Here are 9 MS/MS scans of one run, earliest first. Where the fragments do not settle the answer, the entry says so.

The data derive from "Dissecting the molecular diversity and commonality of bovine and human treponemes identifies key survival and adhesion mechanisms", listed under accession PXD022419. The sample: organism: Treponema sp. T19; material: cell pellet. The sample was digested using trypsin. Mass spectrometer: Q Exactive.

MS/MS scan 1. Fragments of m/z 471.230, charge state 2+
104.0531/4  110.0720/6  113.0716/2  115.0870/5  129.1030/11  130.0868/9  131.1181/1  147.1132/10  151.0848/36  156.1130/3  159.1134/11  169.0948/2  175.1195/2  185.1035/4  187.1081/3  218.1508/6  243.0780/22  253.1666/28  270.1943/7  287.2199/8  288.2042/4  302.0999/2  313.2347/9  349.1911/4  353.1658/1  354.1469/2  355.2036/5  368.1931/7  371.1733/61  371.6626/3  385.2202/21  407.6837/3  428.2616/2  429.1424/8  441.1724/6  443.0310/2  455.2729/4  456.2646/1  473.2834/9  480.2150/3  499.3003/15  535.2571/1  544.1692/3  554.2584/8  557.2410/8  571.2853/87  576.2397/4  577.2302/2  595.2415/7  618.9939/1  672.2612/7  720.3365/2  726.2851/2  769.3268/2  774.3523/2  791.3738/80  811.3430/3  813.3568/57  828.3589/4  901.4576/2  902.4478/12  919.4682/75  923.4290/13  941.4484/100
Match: IRDADMAK and a sodium ion in place of a proton (+21.982 Da), position not fixed by the fragments
ID confidence: weak, 40%
Not ruled out: -
Fragment annotation: 941.45: parent; 253.17: b2-NH3; 385.22: b3; 129.10: y1-H2O; 147.11: y1; 130.09: y1-NH3; 557.24: y5; 368.19: b3-NH3; 672.26: y6; 270.19: b2; 218.15: y2; 349.19: y3; 104.05: imm. M; 828.36: y7; 576.24: b5-NH3; 811.34: y7-NH3; 428.26: a4; 354.15: b6-NH3^2; 456.26: b4

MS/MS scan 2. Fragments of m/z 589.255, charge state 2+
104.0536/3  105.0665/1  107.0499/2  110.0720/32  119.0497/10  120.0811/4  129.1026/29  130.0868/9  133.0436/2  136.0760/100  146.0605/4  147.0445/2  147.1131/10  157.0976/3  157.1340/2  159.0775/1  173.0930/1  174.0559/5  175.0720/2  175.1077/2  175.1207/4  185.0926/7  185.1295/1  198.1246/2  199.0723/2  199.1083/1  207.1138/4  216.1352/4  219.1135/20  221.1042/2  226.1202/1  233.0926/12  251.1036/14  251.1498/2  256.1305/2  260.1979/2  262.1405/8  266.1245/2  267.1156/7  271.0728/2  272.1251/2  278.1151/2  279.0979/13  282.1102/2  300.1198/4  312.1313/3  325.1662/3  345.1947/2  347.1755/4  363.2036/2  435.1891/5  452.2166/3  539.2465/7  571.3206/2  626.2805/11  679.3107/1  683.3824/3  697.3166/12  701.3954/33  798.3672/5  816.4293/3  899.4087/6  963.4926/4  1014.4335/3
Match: YDTTASSW[+31.9898]SK
ID confidence: strong, 90%
Not ruled out: -
Modifications: dioxidation on W8
Backbone bonds with an ion: 8 of 9
Fragment annotation: 136.08: imm. Y; 129.10: y1-H2O; 251.10: a2; 279.10: b2; 697.32: y6; 626.28: y5; 147.11: y1; 130.09: y1-NH3; 539.25: y4; 899.41: y8; 435.19: y3-NH3; 798.37: y7; 216.14: y2-H2O; 1014.43: y9; 452.22: y3; 175.07: internal-SS; 159.08: internal-AS; 679.31: y6-H2O; 173.09: internal-TA

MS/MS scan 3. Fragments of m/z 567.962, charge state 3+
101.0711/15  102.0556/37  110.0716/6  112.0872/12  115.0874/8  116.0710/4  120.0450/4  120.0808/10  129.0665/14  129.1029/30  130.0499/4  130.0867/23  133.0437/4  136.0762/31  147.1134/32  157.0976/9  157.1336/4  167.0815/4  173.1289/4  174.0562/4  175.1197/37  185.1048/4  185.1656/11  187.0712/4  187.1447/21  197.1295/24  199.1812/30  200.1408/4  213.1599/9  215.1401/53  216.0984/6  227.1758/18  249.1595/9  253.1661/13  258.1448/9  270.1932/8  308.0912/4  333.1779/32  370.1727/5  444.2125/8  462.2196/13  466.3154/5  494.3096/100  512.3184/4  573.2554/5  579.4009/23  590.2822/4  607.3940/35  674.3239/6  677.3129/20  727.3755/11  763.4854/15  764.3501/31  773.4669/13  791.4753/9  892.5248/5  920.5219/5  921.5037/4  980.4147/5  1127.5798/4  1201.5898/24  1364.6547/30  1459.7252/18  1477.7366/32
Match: EIIRLPSESSQEGEK
ID confidence: moderate, 75%
Not ruled out: -
Fragment annotation: 494.31: b4-H2O; 215.14: a2; 102.06: a1; 607.39: b5-H2O; 147.11: y1; 333.18: y3; 764.35: y7; 129.10: y1-H2O; 199.18: internal-II-CO; 130.09: y1-NH3; 677.31: y6; 227.18: internal-II; 1459.73: y13; 101.07: imm. Q; 462.22: y4; 112.09: imm. R-NH3; 258.14: y2-H2O; 791.48: b7-H2O; 444.21: y4-H2O; 270.19: internal-IR; 216.10: internal-SQ; 980.41: y9; 920.52: b8-H2O; 573.26: y5-NH3; 590.28: y5; 512.32: b4; 187.07: internal-EG; 921.50: b8-NH3

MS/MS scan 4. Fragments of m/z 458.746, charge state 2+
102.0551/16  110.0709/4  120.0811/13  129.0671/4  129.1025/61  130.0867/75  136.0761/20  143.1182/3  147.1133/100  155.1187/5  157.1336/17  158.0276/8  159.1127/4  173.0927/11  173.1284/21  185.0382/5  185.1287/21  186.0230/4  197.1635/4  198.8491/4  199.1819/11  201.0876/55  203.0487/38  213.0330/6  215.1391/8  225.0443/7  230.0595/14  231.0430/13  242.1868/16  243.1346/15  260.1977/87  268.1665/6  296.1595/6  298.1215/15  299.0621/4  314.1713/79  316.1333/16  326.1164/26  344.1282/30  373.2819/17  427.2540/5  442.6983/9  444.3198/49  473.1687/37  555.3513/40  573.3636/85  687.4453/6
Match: C[+39.9949]SIEALLK
ID confidence: moderate, 75%
Not ruled out: -
Fragment annotation: 147.11: y1; 260.20: y2; 573.36: y5; 314.17: internal-IEA; 130.09: y1-NH3; 129.10: y1-H2O; 201.09: internal-EA; 444.32: y4; 555.35: y5-H2O; 203.05: a2; 473.17: b4; 344.13: b3; 326.12: b3-H2O; 185.13: internal-AL; 373.28: y3; 157.13: internal-AL-CO; 316.13: a3; 102.06: imm. E; 242.19: y2-H2O; 243.13: internal-IE; 231.04: b2; 173.09: internal-EA-CO; 215.14: internal-IE-CO; 213.03: b2-H2O; 296.16: internal-IEA-H2O; 427.25: internal-IEAL

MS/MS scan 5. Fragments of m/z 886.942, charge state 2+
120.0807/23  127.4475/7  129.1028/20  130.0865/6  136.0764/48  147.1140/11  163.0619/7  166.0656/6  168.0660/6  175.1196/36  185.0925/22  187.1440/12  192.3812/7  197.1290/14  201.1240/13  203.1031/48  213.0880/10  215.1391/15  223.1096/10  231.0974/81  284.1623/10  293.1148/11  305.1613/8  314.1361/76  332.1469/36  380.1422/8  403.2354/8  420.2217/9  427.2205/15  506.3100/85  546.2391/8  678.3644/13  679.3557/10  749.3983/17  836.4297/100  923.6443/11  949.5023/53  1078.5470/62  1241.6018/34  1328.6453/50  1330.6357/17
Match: TETLSYEISAGD[+14.0157]AVFR
ID confidence: moderate, 75%
Not ruled out: -
Fragment annotation: 836.43: y8; 231.10: b2; 314.14: b3-H2O; 1078.55: y10; 949.50: y9; 1328.65: y12; 136.08: imm. Y; 203.10: a2; 332.15: b3; 175.12: y1; 1241.60: y11; 120.08: imm. F; 749.40: y7; 427.22: b4-H2O; 215.14: internal-TL; 197.13: internal-TL-H2O; 201.12: internal-LS; 678.36: y6; 187.14: internal-TL-CO; 293.11: internal-YE; 213.09: b2-H2O; 305.16: y2-NH3

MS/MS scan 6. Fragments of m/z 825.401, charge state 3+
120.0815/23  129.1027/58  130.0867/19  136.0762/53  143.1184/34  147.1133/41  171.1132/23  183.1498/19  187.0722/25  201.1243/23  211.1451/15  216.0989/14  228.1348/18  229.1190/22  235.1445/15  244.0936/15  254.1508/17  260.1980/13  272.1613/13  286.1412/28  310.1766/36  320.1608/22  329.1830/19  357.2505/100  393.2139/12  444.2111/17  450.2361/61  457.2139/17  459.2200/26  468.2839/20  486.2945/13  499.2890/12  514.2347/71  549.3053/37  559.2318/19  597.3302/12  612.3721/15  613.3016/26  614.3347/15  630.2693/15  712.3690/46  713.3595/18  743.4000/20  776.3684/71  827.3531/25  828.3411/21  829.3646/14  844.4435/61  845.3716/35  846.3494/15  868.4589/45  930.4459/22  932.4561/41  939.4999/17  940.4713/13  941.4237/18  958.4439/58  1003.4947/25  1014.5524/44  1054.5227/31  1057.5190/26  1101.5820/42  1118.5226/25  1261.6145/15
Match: unassigned

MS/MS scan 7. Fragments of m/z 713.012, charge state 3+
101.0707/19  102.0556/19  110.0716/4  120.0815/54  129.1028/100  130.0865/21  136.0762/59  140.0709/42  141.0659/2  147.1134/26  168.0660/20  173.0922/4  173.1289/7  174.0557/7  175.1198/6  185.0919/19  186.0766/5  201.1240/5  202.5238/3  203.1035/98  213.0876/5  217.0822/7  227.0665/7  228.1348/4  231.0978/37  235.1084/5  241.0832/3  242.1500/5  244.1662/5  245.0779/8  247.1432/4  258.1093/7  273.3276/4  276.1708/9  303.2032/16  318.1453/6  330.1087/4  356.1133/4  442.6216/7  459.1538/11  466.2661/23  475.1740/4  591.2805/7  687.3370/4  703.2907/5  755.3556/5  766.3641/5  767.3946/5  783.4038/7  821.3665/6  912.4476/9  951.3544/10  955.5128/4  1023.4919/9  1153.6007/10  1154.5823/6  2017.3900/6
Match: TEEDFKAYLQEW[+31.9898]VYGVK
ID confidence: strong, 90%
Not ruled out: -
Modifications: dioxidation on W12
Backbone bonds with an ion: 8 of 16
Fragment annotation: 129.10: y1-H2O; 203.10: a2; 136.08: imm. Y; 120.08: imm. F; 231.10: b2; 147.11: y1; 466.27: y4; 130.09: y1-NH3; 101.07: imm. Q; 102.06: imm. E; 303.20: y3; 1153.60: y9; 276.17: internal-FK; 912.45: y7; 245.08: internal-ED; 783.40: y6; 217.08: internal-ED-CO; 227.07: internal-ED-H2O; 258.11: internal-QE; 318.15: internal-W[+31.9898]V; 821.37: b7; 213.09: b2-H2O; 242.15: internal-LQ; 235.11: internal-AY

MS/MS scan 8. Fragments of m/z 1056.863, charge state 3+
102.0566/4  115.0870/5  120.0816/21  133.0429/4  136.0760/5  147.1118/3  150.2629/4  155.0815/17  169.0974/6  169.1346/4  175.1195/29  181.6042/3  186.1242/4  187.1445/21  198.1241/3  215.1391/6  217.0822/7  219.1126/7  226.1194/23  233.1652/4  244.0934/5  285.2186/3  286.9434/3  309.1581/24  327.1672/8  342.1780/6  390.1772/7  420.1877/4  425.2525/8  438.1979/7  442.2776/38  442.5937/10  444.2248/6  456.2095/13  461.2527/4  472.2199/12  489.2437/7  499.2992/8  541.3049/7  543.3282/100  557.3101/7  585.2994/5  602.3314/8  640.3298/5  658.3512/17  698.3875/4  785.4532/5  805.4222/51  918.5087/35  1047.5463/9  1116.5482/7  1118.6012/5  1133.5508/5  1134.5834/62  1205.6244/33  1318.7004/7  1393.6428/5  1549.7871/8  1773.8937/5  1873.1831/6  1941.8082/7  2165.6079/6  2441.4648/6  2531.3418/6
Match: FAGNVILC[+57.0215]GGGSLM[+15.9949]PGATELASEIFDTPAVR via the M+2 peak
ID confidence: very strong, 99%
Not ruled out: -
Modifications: carbamidomethylation on C8 and oxidation on M14
Backbone bonds with an ion: 16 of 30
Fragment annotation: 543.33: y5; 1134.58: y10; 805.42: y7; 442.28: y4; 918.51: y8; 1205.62: y11; 175.12: y1; 226.12: internal-PGA; 120.08: imm. F; 155.08: internal-PG; 658.35: y6; 456.21: internal-PGATE; 472.22: b5-NH3; 1047.55: y9; 425.25: y4-NH3; 327.17: internal-PGAT; 602.33: b6; 390.18: b4; 217.08: internal-SE; 489.24: b5; 219.11: b2; 1318.70: y12; 342.18: internal-AGNV; 444.22: internal-ILC[+57.0215]G; 169.10: internal-PA; 1133.55: b12; 1773.89: y17; 1393.64: b14; 585.30: b6-NH3; 461.25: a5; 698.39: b7-NH3; 102.06: imm. E; 133.04: imm. C(cam)

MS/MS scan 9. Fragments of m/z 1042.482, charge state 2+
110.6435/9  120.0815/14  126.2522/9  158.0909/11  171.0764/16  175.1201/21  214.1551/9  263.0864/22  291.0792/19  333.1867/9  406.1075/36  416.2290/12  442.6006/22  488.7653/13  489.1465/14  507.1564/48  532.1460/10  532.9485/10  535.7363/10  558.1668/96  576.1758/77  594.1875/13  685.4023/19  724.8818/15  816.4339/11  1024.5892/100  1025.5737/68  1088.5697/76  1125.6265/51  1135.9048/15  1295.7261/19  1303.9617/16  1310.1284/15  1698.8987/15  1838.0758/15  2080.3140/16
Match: C[+39.9949]FDTSMGLTPLEGLVM[+15.9949]GTR
ID confidence: weak, 40%
Not ruled out: -
Fragment annotation: 576.18: b5-H2O; 1088.57: y10; 1125.63: y11-CH4SO; 507.16: b4; 406.11: b3; 263.09: a2; 175.12: y1; 685.40: y7-CH4SO; 1295.73: y13-CH4SO; 291.08: b2; 489.15: b4-H2O; 120.08: imm. F; 594.19: b5; 416.23: y4-CH4SO; 158.09: y1-NH3; 333.19: y3